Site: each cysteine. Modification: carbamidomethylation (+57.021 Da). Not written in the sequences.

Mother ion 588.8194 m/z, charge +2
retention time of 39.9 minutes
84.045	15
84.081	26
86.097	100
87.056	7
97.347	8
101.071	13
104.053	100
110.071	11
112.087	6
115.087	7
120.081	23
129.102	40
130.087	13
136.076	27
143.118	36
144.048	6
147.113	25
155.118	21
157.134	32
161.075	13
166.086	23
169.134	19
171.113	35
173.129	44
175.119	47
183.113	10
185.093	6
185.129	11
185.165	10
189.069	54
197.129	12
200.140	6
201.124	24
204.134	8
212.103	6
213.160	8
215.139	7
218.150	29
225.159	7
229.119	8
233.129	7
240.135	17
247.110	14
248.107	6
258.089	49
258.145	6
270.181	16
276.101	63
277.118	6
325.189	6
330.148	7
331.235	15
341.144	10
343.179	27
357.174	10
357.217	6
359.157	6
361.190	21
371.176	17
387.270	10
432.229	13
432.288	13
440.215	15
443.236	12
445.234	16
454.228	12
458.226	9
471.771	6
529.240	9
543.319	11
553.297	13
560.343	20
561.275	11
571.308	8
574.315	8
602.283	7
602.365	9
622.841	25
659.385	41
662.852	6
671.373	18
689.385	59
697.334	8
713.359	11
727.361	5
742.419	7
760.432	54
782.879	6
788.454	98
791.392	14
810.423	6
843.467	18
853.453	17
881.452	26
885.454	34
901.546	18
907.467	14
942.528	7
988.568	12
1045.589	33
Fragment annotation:
- y1 +K, 147.11
- y2 +A, 218.15
- y3 +I, 331.24
- y4 +T, 432.29
- y5 +Q, 560.34
- y6 +E, 689.39
- y7 +V, 788.45
- y8 +I, 901.55
- y9 +S, 988.57
- y10 +G, 1045.59
- b2 +MG, 189.07
- b3 +S, 276.10
- y1-18, 129.10
- y1-17, 130.09
- y2-18, 200.14
- y2-17, 201.12
- y5-17, 543.32
- y6-18, 671.37
- b3-18, 258.09
- b4-18, 371.18
- a2, 161.08
- a3, 248.11
- IV-28 internal, 185.17
- TI-18 internal, 197.13
- IV internal, 213.16
- TI internal, 215.14
- VE internal, 229.12
- GSI-18 internal, 240.14
- GSI internal, 258.15
- EQT-18 internal, 341.14
- GSIV internal, 357.22
- EQT internal, 359.16
- VEQT internal, 458.23
- immonium E-18, 84.05
- immonium K-17, 84.08
- immonium L/I, 86.10
- immonium Q, 101.07
- immonium M, 104.05
Proposed peptide: MGSIVEQTIAK (firm)
Modifications: none
Mass error: +1.9 ppm
Bonds covered: 10 of 10
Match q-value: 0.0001
Precursor neutral mass: 1175.624 Da
Probable second peptide in the scan: AIQERDPAPVQEWAR, charge 3, m/z 589.30; its peaks: y1 175.12, b2 185.13, y4 561.28, b6 713.36, b8 881.45, y7 885.45

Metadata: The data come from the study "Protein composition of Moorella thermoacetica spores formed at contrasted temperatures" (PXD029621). The sample analysed here came from Moorella thermoacetica ATCC 39073. The study asks how sporulation temperature affects the structure and protein composition of Moorella thermoacetica spores. Spores were produced at the optimal (55 °C) or low-limit (45 °C) temperature, and total spore protein extracts were compared by label-free shotgun proteomics on three biological replicates per temperature. Protease for the digest: trypsin. The mass spectrometer used was Exactive Plus, with HCD as the fragmentation method.